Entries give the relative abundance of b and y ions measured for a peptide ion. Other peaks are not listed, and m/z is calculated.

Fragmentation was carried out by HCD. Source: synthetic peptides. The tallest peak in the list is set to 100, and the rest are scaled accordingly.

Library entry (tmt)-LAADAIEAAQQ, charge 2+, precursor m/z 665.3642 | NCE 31
(147.0764 52) y1 / (275.1350 27) y2 / (343.2543 6) b1
(346.1721 9) y3 / (414.2914 7) b2 / (417.2092 5) y4
(485.3285 7) b3 / (546.2518 2) y5 / (600.3555 31) b4
(671.3926 100) b5 / (784.4766 62) b6 / (913.5192 57) b7
(984.5563 47) b8 / (1055.5934 37) b9 / (1183.6520 9) b10

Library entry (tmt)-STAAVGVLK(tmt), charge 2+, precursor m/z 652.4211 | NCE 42
(317.2022 40) b1 / (376.2757 100) y1 / (418.2499 27) b2
(489.2870 58) b3 / (489.3598 45) y2 / (560.3242 84) b4
(588.4282 14) y3 / (645.4497 57) y4 / (659.3926 42) b5
(716.4140 65) b6 / (744.5181 21) y5 / (815.4824 25) b7
(886.5923 11) y7 / (928.5665 16) b8 / (987.6400 13) y8

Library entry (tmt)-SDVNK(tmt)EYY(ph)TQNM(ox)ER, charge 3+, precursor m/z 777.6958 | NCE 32
(175.1190 82) y1 / (304.1616 21) y2 / (317.2022 19) b1
(432.2292 100) b2 / (451.1969 11) y3 / (501.8029 51) b5^2
(531.2976 15) b3 / (565.2399 14) y4 / (566.3242 96) b6^2
(645.3405 14) b4 / (647.8558 50) b7^2 / (769.3707 54) b8^2
(819.8945 18) b9^2 / (883.9238 35) b10^2 / (940.9453 32) b11^2
(950.4291 24) y12^2 / (1014.4630 10) b12^2 / (1078.9843 36) b13^2
(1200.4391 12) y8

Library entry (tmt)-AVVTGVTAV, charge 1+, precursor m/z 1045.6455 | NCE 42
(301.2073 100) b1 / (400.2757 80) b2 / (499.3441 27) b3
(600.3918 15) b4 / (657.4133 17) b5 / (756.4817 3) b6

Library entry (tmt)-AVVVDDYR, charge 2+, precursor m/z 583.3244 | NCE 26
(175.1190 3) y1 / (301.2073 3) b1 / (338.1823 100) y2
(400.2757 5) b2 / (453.2092 11) y3 / (499.3441 5) b3
(598.4125 3) b4 / (713.4395 13) b5 / (766.3730 2) y6
(828.4664 83) b6 / (865.4414 2) y7 / (991.5298 2) b7

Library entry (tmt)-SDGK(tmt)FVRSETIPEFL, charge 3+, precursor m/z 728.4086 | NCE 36
(132.1019 23) y1 / (279.1703 80) y2 / (317.2022 5) b1
(408.2129 2) y3 / (423.7579 5) b4^2 / (432.2292 44) b2
(497.2921 5) b5^2 / (505.2657 37) y4 / (546.8263 8) b6^2
(618.3497 2) y5 / (624.8769 11) b7^2 / (668.3929 5) b8^2
(732.9142 37) b9^2 / (783.4380 100) b10^2 / (839.9800 70) b11^2
(876.4983 11) y13^2 / (888.5065 9) b12^2 / (934.0118 3) y14^2
(953.0277 97) b13^2 / (1026.5619 5) b14^2 / (1092.6454 2) b6

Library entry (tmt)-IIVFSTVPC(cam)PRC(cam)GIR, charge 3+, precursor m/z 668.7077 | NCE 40
(175.1190 100) y1 / (288.2030 5) y2 / (343.2543 62) b1
(345.2245 3) y3 / (379.7081 9) y6^2 / (456.3383 66) b2
(505.2551 9) y4 / (508.2498 26) y8^2 / (555.4067 80) b3
(557.7841 7) y9^2 / (608.3079 5) y10^2 / (651.8239 8) y11^2
(702.4752 34) b4 / (725.3581 19) y12^2 / (758.4090 4) y6
(774.8923 14) y13^2 / (789.5072 29) b5 / (831.4343 30) y14^2
(890.5549 15) b6 / (915.5020 15) b14^2 / (1015.4924 22) y8
(1449.7090 4) y12

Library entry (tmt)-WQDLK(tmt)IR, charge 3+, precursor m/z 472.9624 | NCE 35
(175.1190 44) y1 / (288.2030 4) y2 / (323.2341 2) y3^2
(379.7761 100) y4^2 / (416.2495 11) b1 / (437.2896 4) y5^2
(501.3189 11) y6^2 / (544.3081 9) b2 / (565.3422 60) b5^2
(621.8842 24) b6^2 / (659.3350 64) b3 / (772.4191 4) b4
(873.5719 2) y5 / (1001.6305 4) y6

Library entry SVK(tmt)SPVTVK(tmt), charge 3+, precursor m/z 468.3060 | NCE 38
(187.1077 13) b2 / (272.6864 5) b3^2 / (364.7289 6) b5^2
(376.2757 80) y1 / (386.7601 2) y5^2 / (475.3441 44) y2
(544.3656 36) b3 / (576.3918 100) y3 / (608.9051 12) y7^2
(631.3976 28) b4 / (675.4603 21) y4 / (772.5130 15) y5

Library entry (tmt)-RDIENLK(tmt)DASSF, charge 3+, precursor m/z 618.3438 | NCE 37
(166.0863 48) y1 / (193.6393 6) b1^2 / (251.1528 45) b2^2
(253.1183 35) y2 / (307.6948 3) b3^2 / (340.1503 6) y3
(372.2161 26) b4^2 / (386.2713 6) b1 / (429.2375 23) b5^2
(485.7796 10) b6^2 / (501.2982 13) b2 / (614.3823 3) b3
(664.4086 23) b7^2 / (721.9220 100) b8^2 / (743.4249 23) b4
(757.4406 26) b9^2 / (800.9566 23) b10^2 / (844.4726 10) b11^2
(857.4678 19) b5 / (883.4723 19) y6 / (970.5519 10) b6
(996.5563 6) y7 / (1110.5992 10) y8 / (1352.7260 6) y10

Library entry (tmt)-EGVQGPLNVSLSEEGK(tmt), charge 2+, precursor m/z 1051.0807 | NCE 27
(359.2128 49) b1 / (376.2757 22) y1 / (416.2343 18) b2
(433.2972 78) y2 / (515.3027 75) b3 / (562.3398 41) y3
(643.3613 100) b4 / (691.3824 16) y4 / (700.3827 50) b5
(701.3930 12) y11^2 / (778.4144 47) y5 / (793.9330 8) y13^2
(871.9779 5) y15^2 / (891.4985 18) y6 / (910.5195 23) b7
(978.5305 59) y7 / (1024.5625 31) b8 / (1077.5989 19) y8
(1123.6309 38) b9 / (1191.6418 13) y9 / (1210.6630 11) b10
(1304.7260 4) y10 / (1323.7469 12) b11 / (1401.7787 12) y11
(1458.8002 22) y12 / (1539.8217 6) b13 / (1586.8588 10) y13
(1668.8641 6) b14 / (1742.9486 4) y15